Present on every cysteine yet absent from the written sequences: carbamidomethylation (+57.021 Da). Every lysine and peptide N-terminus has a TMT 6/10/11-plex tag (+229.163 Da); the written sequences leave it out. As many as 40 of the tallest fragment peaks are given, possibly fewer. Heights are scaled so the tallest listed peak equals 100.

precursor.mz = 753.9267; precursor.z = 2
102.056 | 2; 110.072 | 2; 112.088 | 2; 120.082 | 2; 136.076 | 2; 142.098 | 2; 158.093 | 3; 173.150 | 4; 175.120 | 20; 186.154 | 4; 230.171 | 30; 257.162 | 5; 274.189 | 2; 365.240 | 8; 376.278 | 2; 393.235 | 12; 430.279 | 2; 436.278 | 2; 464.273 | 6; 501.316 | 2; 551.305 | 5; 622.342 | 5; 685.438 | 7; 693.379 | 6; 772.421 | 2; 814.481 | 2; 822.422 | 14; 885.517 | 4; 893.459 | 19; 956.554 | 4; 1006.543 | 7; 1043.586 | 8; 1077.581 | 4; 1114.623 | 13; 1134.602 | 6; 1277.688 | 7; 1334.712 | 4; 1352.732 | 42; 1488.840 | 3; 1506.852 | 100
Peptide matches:
  YASAAEALAGVVR (confidence 99%)
Calculated monoisotopic mass: 1505.8405 Da
Precursor mass error: -1.1 ppm
Bonds covered: 12 of 12
Observed mass: 1505.839 Da
Peptide ends: one end was not made by the enzyme
Order not shown by the fragments: none
Peak annotations:
175.120: y(1)
274.189: y(2)
430.279: y(4)
501.316: y(5)
685.438: y(7)
814.481: y(8)
885.517: y(9)
956.554: y(10)
1043.586: y(11)
1114.623: y(12)
393.235: b(1)
464.273: b(2)
551.305: b(3)
622.342: b(4)
693.379: b(5)
822.422: b(6)
893.459: b(7)
1006.543: b(8)
1077.581: b(9)
1134.602: b(10)
158.093: y(1)-17
257.162: y(2)-17
365.240: a(1)
436.278: a(2)
1506.852: parent
102.056: imm E
112.088: imm R-17
136.076: imm Y
230.171: cleaved tag

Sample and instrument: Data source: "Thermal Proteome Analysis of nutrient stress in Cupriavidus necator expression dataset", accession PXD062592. The sample material stems from Cupriavidus necator H16. Recorded for this sample: strain: H16; material: cells. Enzymatic digestion was performed using trypsin. The measurements were made on Q Exactive. Processing: isotope clusters collapsed and converted to charge 1; other peaks left as measured.